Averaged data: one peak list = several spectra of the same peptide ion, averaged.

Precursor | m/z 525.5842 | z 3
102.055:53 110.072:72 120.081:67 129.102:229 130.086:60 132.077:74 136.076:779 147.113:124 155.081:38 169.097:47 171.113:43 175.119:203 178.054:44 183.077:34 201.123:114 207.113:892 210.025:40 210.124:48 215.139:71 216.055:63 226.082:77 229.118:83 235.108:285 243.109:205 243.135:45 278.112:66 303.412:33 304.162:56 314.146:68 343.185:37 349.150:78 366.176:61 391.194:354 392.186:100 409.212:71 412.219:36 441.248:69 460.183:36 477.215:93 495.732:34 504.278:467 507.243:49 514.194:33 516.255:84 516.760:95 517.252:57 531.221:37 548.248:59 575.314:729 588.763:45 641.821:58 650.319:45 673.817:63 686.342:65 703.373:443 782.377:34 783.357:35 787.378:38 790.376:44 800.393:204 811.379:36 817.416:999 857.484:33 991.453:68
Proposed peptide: VEAVM[+15.9949]NQHGFSPSR (prob. 90%)
Modifications: oxidation on M5 | Order not fixed by the main ion series: V1-E2, A3-V4, M5-Q7, G9-S13
Labelled peaks: {"y1": 175.119, "a2": 201.123, "b2": 229.118, "immonium H": 110.072, "immonium F": 120.081, "y12^2": 673.817, "y12-CH4SO^2": 641.821, "immonium E": 102.055, "y10^2": 588.763, "y6": 650.319, "y7": 787.378}

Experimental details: Species sampled: Escherichia coli. Ion dissociation was performed by HCD.